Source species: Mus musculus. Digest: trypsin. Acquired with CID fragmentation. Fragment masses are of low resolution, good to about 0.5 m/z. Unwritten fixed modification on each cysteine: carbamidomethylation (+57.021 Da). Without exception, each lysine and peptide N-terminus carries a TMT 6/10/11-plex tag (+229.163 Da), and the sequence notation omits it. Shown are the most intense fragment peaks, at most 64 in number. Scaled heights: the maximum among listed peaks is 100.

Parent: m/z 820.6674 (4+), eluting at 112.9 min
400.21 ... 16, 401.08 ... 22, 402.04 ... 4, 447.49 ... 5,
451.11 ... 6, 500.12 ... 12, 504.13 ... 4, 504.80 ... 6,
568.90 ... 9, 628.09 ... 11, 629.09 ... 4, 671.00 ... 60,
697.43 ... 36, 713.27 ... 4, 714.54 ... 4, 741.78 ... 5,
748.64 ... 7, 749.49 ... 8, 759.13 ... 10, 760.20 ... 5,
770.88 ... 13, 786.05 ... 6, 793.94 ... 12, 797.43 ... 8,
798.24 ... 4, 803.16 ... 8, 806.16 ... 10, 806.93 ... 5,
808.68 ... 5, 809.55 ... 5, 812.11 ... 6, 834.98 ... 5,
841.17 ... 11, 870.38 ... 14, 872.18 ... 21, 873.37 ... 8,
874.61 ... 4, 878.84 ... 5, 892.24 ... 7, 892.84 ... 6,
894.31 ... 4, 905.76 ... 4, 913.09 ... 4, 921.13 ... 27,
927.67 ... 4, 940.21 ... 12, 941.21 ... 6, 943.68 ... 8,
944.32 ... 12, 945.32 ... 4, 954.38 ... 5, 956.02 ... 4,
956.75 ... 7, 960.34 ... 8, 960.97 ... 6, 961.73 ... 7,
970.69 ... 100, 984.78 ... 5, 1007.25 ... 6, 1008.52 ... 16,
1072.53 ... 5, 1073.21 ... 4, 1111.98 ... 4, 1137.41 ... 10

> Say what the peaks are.
| m/z | ion |
|---|---|
| 970.69 | b16++ |
| 671.00 | y12++ |
| 697.43 | b11++ |
| 921.13 | b15++ |
| 401.08 | y3 |
| 872.18 | y7 |
| 400.21 | b2 |
| 1008.52 | y18++ |
| 870.38 | y16++ |
| 770.88 | b12++ |
| 944.32 | y17++ |
| 500.12 | y4 |
| 628.09 | y5 |
| 1137.41 | y20++ |
| 806.16 | y15++ |
| 759.13 | y6 |
| 568.90 | b9++ |
| 873.37 | y7 iso1 |
| 1007.25 | b8 |
| 760.20 | y6 iso1 |
| 1072.53 | y19++ |
| 894.31 | b7 |
| 402.04 | y3 iso1 |
| 629.09 | y5 iso1 |

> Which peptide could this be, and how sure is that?
VAPPNADLEQEFQDGVPNASVIMQVPER, probability 0.99

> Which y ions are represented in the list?
y3, y4, y5, y6, y7, y12, y15, y16, y17, y18, y19 and y20.

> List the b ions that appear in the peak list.
b2, b7, b8, b9, b11, b12, b15 and b16.

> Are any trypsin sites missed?
None present.

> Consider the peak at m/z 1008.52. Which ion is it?
The peak at m/z 1008.52 comes from y18++, that is, the last 18 residues (EFQDGVPNASVIMQVPER), charge 2+.